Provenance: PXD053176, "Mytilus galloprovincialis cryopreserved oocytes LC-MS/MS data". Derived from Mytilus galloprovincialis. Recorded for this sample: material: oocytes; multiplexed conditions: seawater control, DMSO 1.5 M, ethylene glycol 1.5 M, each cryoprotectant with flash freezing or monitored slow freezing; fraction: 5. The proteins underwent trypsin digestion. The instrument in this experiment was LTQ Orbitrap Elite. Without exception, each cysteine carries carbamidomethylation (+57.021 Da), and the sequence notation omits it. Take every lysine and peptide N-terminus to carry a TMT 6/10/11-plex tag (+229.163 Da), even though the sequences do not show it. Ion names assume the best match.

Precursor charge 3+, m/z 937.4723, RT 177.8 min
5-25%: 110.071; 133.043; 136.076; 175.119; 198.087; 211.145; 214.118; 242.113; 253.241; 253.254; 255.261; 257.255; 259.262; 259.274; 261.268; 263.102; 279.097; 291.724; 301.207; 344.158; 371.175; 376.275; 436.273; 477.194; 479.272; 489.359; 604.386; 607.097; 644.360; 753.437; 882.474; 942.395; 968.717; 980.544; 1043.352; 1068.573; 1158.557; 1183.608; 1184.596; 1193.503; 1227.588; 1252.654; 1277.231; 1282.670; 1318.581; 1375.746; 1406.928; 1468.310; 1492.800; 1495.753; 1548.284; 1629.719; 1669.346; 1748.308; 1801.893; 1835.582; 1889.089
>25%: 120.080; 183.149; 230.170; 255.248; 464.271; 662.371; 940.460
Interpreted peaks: 175.119 (y1) | 753.437 (y7) | 882.474 (y8) | 1068.573 (y10) | 1183.608 (y11) | 1282.670 (y12) | 1492.800 (y14) | 301.207 (b1) | 464.271 (b2) | 662.371 (b4) | 940.460 (b6) | 1158.557 (b8) | 1318.581 (b9) | 479.272 (y4-NH3) | 644.360 (b4-H2O) | 436.273 (a2) | 183.149 (internal PI-CO) | 211.145 (internal PI) | 263.102 (internal DF) | 279.097 (internal YD) | 371.175 (internal CPI) | 477.194 (internal PTYD) | 110.071 (H immonium) | 120.080 (F immonium) | 133.043 (C(cam) immonium) | 136.076 (Y immonium) | 230.170 (intact tag)
Proposed peptide: AYPTYDFACPIVDSVEGVTHALR (99%)
Precursor error: +0.1 ppm
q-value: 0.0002